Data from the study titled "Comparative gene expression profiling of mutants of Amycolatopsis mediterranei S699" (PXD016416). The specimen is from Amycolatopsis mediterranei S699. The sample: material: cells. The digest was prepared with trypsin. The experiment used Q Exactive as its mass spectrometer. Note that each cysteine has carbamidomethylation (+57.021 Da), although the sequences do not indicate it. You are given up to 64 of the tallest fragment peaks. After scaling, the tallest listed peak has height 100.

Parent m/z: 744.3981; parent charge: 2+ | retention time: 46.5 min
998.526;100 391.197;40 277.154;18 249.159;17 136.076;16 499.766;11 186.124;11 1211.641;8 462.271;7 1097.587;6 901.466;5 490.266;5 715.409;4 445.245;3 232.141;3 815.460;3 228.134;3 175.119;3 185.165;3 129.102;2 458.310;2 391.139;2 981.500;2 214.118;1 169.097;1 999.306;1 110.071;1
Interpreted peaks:
y9: 998.526
b3: 391.197
b2: 277.154
a2: 249.159
imm Y: 136.076
y9 2+: 499.766
int NV-CO: 186.124
y11: 1211.641
a4: 462.271
y10: 1097.587
y8: 901.466
b4: 490.266
y6: 715.409
y2: 232.141
int LN: 228.134
y1: 175.119
y4: 458.310
y9-NH3: 981.500
int NV: 214.118
Sequence: YLNVPGEQELLGR (near certain, 99%)
Modified residues: none
Matched intensity: 94%
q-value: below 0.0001
Measured neutral mass: 1486.782 Da
Stretches of unproven order: Y1-L2, G6-E7, Q8-E9